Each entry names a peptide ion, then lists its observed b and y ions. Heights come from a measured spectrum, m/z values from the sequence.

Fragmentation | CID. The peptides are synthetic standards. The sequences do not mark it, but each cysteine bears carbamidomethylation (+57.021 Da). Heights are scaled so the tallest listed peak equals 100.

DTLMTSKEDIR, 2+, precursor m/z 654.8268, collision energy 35
| 288.203 | 73 | = y2
| 330.166 | 4 | = b3
| 403.230 | 2 | = y3
| 424.727 | 1 | = y7(2+)
| 461.206 | 1 | = b4
| 490.247 | 5 | = y8(2+)
| 532.273 | 4 | = y4
| 546.790 | 8 | = y9(2+)
| 562.254 | 2 | = b5
| 597.313 | 10 | = y10(2+)
| 660.367 | 1 | = y5
| 747.400 | 10 | = y6
| 848.447 | 20 | = y7
| 906.424 | 6 | = b8
| 979.488 | 9 | = y8
| 1021.451 | 100 | = b9
| 1092.572 | 1 | = y9
| 1134.535 | 1 | = b10

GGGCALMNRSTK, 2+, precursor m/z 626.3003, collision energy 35
| 248.160 | 6 | = y2
| 332.102 | 7 | = b4
| 335.193 | 8 | = y3
| 368.692 | 2 | = y6(2+)
| 403.139 | 17 | = b5
| 425.234 | 4 | = y7(2+)
| 459.208 | 4 | = b9(2+)
| 460.753 | 8 | = y8(2+)
| 491.294 | 17 | = y4
| 502.724 | 1 | = b10(2+)
| 516.224 | 21 | = b6
| 540.768 | 24 | = y9(2+)
| 553.247 | 4 | = b11(2+)
| 569.279 | 34 | = y10(2+)
| 597.790 | 22 | = y11(2+)
| 605.337 | 53 | = y5
| 647.264 | 5 | = b7
| 736.377 | 100 | = y6
| 761.307 | 2 | = b8
| 849.461 | 62 | = y7
| 917.408 | 20 | = b9
| 920.498 | 40 | = y8
| 1004.440 | 17 | = b10
| 1080.529 | 1 | = y9
| 1105.488 | 41 | = b11

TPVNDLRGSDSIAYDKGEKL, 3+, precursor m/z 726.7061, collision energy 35
| 260.197 | 7 | = y2
| 287.682 | 1 | = y5(2+)
| 298.176 | 8 | = b3
| 345.195 | 1 | = y6(2+)
| 389.239 | 5 | = y3
| 398.719 | 5 | = b7(2+)
| 412.219 | 5 | = b4
| 427.230 | 7 | = b8(2+)
| 446.261 | 12 | = y4
| 462.245 | 25 | = y8(2+)
| 470.746 | 5 | = b9(2+)
| 518.787 | 5 | = y9(2+)
| 527.246 | 27 | = b5
| 528.259 | 36 | = b10(2+)
| 562.303 | 40 | = y10(2+)
| 571.775 | 23 | = b11(2+)
| 574.356 | 43 | = y5
| 619.817 | 39 | = y11(2+)
| 628.318 | 39 | = b12(2+)
| 640.330 | 12 | = b6
| 663.836 | 31 | = b13(2+)
| 689.383 | 68 | = y6
| 691.844 | 20 | = y13(2+)
| 745.368 | 7 | = b14(2+)
| 769.894 | 11 | = y14(2+)
| 796.431 | 12 | = b7
| 802.881 | 44 | = b15(2+)
| 826.436 | 69 | = y15(2+)
| 852.446 | 49 | = y7
| 853.453 | 24 | = b8
| 866.929 | 9 | = b16(2+)
| 883.950 | 21 | = y16(2+)
| 895.439 | 7 | = b17(2+)
| 923.483 | 81 | = y8
| 940.971 | 100 | = y17(2+)
| 959.961 | 63 | = b18(2+)
| 990.505 | 87 | = y18(2+)
| 1024.008 | 19 | = b19(2+)
| 1036.567 | 7 | = y9
| 1039.032 | 12 | = y19(2+)
| 1055.512 | 16 | = b10
| 1123.599 | 16 | = y10
| 1142.544 | 21 | = b11
| 1238.626 | 3 | = y11
| 1255.628 | 9 | = b12
| 1326.665 | 7 | = b13
| 1382.680 | 3 | = y13
| 1489.728 | 1 | = b14
| 1604.755 | 3 | = b15